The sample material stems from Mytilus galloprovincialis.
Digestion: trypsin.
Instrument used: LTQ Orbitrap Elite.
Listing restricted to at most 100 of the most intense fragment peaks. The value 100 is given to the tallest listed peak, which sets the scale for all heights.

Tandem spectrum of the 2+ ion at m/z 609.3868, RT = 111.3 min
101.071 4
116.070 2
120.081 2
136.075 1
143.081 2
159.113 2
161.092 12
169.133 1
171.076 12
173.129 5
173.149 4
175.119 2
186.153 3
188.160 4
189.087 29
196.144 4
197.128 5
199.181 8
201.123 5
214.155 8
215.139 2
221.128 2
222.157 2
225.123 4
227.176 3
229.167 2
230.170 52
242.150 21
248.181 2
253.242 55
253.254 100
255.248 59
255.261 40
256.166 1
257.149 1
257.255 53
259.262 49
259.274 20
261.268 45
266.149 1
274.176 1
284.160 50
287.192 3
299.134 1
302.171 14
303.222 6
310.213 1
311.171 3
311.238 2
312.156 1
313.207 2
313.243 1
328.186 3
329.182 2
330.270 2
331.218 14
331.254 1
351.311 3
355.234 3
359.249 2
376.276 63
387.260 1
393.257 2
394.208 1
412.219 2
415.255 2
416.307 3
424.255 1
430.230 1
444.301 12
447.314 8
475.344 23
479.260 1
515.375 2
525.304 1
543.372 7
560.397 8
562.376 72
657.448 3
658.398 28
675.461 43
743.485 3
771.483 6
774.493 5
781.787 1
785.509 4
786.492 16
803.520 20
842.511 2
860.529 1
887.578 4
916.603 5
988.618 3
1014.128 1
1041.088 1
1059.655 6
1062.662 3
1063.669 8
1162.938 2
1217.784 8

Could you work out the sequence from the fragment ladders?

Neutral mass 1216.759 Da (precursor m/z 609.3868, 2+).

Reading from the C-terminal end, the y series starts at water plus a proton (19.018):
y1 376.276: +357.258 = K(+229.16)
y2 475.344: +99.068 = V
y3 562.376: +87.032 = S
y4 675.461: +113.085 = L/I
y5 803.520: +128.059 = Q
y6 916.603: +113.083 = L/I
Taking the last y ion from MH+ leaves 301.16 = a gap of unknown composition

Stepping through the b ions from the N-terminus, beginning from a proton (1.007):
b2 189.087: +188.080 = perhaps G + M, or S + T (order unknown)
b3 302.171: +113.084 = L/I
b4 415.255: +113.084 = L/I

Putting the steps together: {188.080}LLQLSVK[+229.1629]. This is not a full sequence. Any L could be I.

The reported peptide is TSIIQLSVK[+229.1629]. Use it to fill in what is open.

TS weighs 188.080, for the gap of 188.080.
Calculated mass 1216.759 Da; observed 1216.759 Da.

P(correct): 99%
Peak identities: 376.28 = y1+; 475.34 = y2+; 562.38 = y3+; 675.46 = y4+; 803.52 = y5+; 916.60 = y6+; 189.09 = b2+; 302.17 = b3+; 415.26 = b4+; 359.25 = y1-NH3+; 657.45 = y4-H2O+; 785.51 = y5-H2O+; 786.49 = y5-NH3+; 393.26 = y5-H2O++; 171.08 = b2-H2O+; 284.16 = b3-H2O+; 525.30 = b5-H2O+; 161.09 = a2+; 274.18 = a3+; 387.26 = a4+; 311.17 = int. QLS-H2O; 329.18 = int. QLS; 355.23 = int. IIQ; 101.07 = immonium Q; 230.17 = intact tag